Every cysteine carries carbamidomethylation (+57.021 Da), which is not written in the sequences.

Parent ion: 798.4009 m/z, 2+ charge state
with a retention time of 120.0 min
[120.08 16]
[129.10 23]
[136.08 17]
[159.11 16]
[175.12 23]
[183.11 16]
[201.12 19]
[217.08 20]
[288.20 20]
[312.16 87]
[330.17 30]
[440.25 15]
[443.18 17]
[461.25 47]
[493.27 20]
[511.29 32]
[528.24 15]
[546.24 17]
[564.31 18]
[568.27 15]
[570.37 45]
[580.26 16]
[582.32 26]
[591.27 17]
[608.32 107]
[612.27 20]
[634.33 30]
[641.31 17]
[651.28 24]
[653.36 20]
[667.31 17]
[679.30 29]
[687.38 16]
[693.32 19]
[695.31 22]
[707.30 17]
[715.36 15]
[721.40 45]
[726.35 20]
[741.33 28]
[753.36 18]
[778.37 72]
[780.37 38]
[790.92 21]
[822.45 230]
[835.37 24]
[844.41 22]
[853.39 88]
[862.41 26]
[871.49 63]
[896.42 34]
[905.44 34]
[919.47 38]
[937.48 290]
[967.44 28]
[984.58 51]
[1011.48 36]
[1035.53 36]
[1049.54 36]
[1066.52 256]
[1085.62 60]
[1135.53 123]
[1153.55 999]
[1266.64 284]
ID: LSEISEDTLFSAQR
Certainty: near certain, 99%
Mods: none; Precursor mass error: +2.1 ppm; Bond coverage: 10 of 13; Protein's organism: Toxoplasma gondii; Observed mass: 1594.787 Da
Fragment assignments:
  175.12 y1
  461.25 y4
  608.32 y5
  721.40 y6
  822.45 y7
  937.48 y8
  1066.52 y9
  1153.55 y10
  1266.64 y11
  201.12 b2
  330.17 b3
  919.47 y8-18
  568.27 y10-18^2
  183.11 b2-18
  312.16 b3-18
  641.31 b6-18
  217.08 int SE
  120.08 immonium F

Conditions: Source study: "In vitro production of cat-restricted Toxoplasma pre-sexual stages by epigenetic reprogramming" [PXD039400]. Species listed for the study: Homo sapiens and Toxoplasma gondii RH. Conditions of this sample: strain: RH AP2XII-1 mAID / AP2XI-2 mAID; material: infected human foreskin fibroblast cells; genotype: AP2XII-1 and AP2XI-2 conditional double knockdown (auxin-inducible degron); treatment: indole-3-acetic acid (AP2 depletion); time: 48 h; medium: DMEM with 10% fetal bovine serum. enzyme=trypsin. The instrument used was Q Exactive HF.